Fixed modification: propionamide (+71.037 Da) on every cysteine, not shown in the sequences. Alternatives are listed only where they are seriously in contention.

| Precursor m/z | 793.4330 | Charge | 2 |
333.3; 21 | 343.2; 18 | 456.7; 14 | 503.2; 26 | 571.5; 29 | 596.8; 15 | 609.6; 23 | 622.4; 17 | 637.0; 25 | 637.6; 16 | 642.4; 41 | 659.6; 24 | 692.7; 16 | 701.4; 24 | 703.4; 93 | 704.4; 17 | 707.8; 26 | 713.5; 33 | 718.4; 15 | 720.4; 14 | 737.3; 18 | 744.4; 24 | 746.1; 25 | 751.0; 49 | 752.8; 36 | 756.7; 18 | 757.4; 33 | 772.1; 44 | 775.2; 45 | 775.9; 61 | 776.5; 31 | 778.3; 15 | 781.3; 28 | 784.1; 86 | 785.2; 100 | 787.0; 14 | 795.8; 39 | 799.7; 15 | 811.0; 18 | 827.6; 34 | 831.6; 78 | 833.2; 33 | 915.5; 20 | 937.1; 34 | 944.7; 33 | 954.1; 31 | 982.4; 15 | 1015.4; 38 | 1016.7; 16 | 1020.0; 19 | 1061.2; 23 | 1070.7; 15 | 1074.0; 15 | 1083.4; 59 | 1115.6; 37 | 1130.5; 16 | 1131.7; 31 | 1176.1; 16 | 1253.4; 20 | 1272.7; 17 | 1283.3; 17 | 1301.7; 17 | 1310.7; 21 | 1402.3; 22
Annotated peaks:
- 333.3: y3
- 503.2: y5
- 703.4: y7
- 831.6: y8
- 944.7: y9
- 1015.4: y10
- 1130.5: y11
- 1272.7: y13
- 637.0: y13^2+
- 701.4: y14^2+
- 571.5: b6
- 642.4: b7
- 1083.4: b11
- 737.3: b8-H2O
- 784.1: prec-H2O^2+
- 704.4: y7 iso1
Putative IDs:
  ALEAADALKAEGISAR - very strong, 99%
Modified residues: none
Mass error: +2.7 ppm
Intensity explained: 33%
Bonds covered: 9 of 15
Taxon: Eubacterium maltosivorans
Precursor neutral mass: 1584.851 Da
Order not shown by the fragments: A1-L2, A10-E11, G12-I13, S14-R16

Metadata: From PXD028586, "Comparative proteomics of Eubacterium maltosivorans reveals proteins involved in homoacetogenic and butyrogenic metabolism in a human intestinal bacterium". Taxon: Eubacterium maltosivorans. Eubacterium maltosivorans, a human intestinal acetogen, was grown on lactate plus acetate, on H2/CO2, or on glucose to find proteins involved in lactate use and in the Wood-Ljungdahl pathway. Cell proteomes from each growth condition (three biological replicates each) were compared. Peptides were produced with trypsin as the protease. Mass spectrometer LTQ Orbitrap, fragmentation CID. Fragment m/z values are accurate only to about 0.5.